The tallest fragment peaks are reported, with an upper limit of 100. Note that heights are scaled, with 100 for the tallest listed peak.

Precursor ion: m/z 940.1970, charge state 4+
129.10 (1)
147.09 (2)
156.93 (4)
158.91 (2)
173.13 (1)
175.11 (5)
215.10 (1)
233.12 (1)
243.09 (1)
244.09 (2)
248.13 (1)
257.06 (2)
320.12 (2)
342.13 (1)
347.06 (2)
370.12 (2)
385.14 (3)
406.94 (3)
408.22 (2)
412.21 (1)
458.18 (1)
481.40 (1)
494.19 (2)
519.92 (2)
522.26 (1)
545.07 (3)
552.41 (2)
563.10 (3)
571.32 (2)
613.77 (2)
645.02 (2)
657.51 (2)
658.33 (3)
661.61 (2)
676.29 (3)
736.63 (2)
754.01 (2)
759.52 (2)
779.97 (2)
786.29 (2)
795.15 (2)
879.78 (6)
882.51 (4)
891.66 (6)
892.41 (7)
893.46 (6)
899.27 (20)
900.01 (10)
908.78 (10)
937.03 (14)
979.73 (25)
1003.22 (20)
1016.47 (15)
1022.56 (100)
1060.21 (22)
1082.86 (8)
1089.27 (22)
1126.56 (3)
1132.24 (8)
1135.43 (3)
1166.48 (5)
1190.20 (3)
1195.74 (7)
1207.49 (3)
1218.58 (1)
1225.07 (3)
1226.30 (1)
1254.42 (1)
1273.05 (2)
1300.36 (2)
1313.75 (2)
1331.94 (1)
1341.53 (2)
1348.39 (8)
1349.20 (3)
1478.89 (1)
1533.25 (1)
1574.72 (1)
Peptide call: SSSCESLGAQLPAARLPSEDSLSSASTSHSENSVHTK (very strong, 99%)
Modified residues: none
Elemental formula: C152H249N47O62S
Backbone bonds with an ion: 13 of 36
Neutral mass: 3756.759 Da
Stretches of unproven order: P12-L22, S23-A25, S26-V34, H35-K37
Fragment assignments: {"1022.56": "y30+++", "979.73": "y28+++", "1060.21": "y31+++", "1089.27": "y32+++", "899.27": "y26+++", "1003.22": "y29+++", "937.03": "y27+++", "1132.24": "y33+++", "1348.39": "y26++", "1166.48": "y34+++", "175.11": "b2", "156.93": "b2-H2O", "385.14": "y3", "676.29": "b7-H2O", "779.97": "y15++", "1313.75": "y12", "347.06": "b4-H2O", "494.19": "b5"}

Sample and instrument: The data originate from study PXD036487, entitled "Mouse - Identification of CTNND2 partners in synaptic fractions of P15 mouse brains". The sample originates from Mus musculus. Sample details: strain: Swiss; material: brain synaptic membrane fraction; time: postnatal day 15. Digest: trypsin. Peptides were fragmented with HCD and the spectra were recorded on Orbitrap Fusion. Fragments were measured at unit resolution, so match them within 0.5 m/z.